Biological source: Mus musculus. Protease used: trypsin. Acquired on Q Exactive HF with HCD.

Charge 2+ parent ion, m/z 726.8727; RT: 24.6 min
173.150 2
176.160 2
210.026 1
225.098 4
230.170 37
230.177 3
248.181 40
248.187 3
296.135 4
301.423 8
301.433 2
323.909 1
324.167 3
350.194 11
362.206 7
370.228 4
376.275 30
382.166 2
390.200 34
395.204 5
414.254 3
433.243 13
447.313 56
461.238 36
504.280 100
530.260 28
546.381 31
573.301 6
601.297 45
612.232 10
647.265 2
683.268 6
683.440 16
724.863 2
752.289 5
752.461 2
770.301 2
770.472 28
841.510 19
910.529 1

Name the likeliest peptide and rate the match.
[TMT6plex]-C[Carbamidomethyl]AC[Trioxidation]ASHVAK[TMT6plex]
Reliability: strong, 90%

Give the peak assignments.
225.098 (SH internal); 230.170 (intact tag); 296.135 (ASH internal); 324.167 (SHV internal); 362.206 (a1); 376.275 (y1); 390.200 (b1); 395.204 (ASHV internal); 433.243 (a2); 447.313 (y2); 461.238 (b2); 546.381 (y3); 612.232 (b3); 683.268 (b4); 683.440 (y4); 752.289 (b5-H2O); 752.461 (y5-H2O); 770.301 (b5); 770.472 (y5); 841.510 (y6)

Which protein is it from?
Drebrin (Dbn1, Q9QXS6), residues 96 to 104.

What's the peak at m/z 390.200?
The ion observed at m/z 390.200 is b1. It represents the first residue (C), charge 1+.